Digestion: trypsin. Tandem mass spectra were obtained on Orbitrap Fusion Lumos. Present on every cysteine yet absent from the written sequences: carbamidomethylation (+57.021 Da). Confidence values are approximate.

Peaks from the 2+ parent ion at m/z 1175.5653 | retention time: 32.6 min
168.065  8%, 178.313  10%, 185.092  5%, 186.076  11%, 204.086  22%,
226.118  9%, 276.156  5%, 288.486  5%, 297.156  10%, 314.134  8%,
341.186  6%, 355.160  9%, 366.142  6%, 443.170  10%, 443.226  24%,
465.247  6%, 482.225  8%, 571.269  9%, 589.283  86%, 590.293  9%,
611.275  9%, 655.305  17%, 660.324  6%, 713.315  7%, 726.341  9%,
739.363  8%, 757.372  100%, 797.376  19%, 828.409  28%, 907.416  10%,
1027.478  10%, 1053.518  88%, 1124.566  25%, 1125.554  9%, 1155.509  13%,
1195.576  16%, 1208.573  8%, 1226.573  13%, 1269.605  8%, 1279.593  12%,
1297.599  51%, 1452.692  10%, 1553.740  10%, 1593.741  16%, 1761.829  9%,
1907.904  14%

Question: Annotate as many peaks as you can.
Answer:
276.156 → y2
589.283 → y5
660.324 → y6
757.372 → y7
828.409 → y8
1053.518 → y10
1124.566 → y11
1195.576 → y12
1452.692 → y14
1553.740 → y15
1907.904 → y19
443.226 → b5
655.305 → b7
726.341 → b8
797.376 → b9
1027.478 → b11
1155.509 → b12
1226.573 → b13
1297.599 → b14
1593.741 → b17
1761.829 → b19
571.269 → y5-H2O
739.363 → y7-H2O
297.156 → b3-H2O
355.160 → b4-NH3
1208.573 → b13-H2O
1279.593 → b14-H2O
1269.605 → a14
185.092 → int. PS
226.118 → int. PQ
314.134 → int. PSE
465.247 → int. PQAPA
482.225 → int. PAPSE

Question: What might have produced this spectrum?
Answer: KGEGAPDAATEQAAPQAPAPSEEK (0.99)

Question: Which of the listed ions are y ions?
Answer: y2, y5, y6, y7, y8, y10, y11, y12, y14, y15 and y19.